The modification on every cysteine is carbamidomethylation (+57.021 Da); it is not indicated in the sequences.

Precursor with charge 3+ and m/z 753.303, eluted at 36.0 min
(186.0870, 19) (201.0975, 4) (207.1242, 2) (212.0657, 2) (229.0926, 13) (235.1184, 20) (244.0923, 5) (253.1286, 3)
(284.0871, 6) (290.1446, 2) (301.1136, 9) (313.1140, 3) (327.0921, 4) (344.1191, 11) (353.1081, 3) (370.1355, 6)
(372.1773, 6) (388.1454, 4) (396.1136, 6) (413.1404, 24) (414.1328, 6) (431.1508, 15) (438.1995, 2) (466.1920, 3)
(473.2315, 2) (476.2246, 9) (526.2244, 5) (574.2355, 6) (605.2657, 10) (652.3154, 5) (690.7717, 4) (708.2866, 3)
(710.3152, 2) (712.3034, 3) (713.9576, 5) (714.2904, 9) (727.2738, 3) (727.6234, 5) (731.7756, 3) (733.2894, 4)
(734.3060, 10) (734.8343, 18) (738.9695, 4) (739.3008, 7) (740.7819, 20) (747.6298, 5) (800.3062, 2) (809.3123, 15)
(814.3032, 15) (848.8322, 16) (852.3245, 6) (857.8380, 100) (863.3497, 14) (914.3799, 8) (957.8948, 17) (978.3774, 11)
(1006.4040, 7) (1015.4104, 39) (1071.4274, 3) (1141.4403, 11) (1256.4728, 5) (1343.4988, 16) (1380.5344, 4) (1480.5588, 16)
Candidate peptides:
1. [Carbamyl]-GQDSIPHHSDYDEEEWDR (confidence 99%)
Elemental formula: C94H128N28O38
Monoisotopic mass: 2256.8944 Da
Precursor neutral mass: 2256.887 Da
Stretches of unproven order: G1-Q2, D17-R18
Ions assigned:
201.10,a2
207.12,int PH-CO
212.07,b2-NH3
229.09,b2
235.12,int PH
244.09,int QD
290.14,y2
327.09,b3-NH3
344.12,b3
372.18,int PHH
413.14,b4-H2O
431.15,b4
476.22,y3
526.22,b5-H2O
574.24,int PHHSD
605.27,y4
731.78,y11-H2O^2+
734.31,y5
740.78,y11^2+
747.63,parent-NH3^3+
800.31,y12-H2O^2+
809.31,y12^2+
848.83,y13-H2O^2+
857.84,y13^2+
863.35,y6
914.38,y14^2+
957.89,y15^2+
978.38,y7
1006.40,y16-H2O^2+
1015.41,y16^2+
1141.44,y8
1256.47,y9
1343.50,y10
1480.56,y11

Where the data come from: Taxon: Homo sapiens. Recorded for this sample: strain: BT-474; material: cultured breast cancer cells; extract: full proteome, hydrophilic strong anion exchange fractionation; fraction: 24. Proteins were subjected to digestion with trypsin. Fragmentation mode: HCD.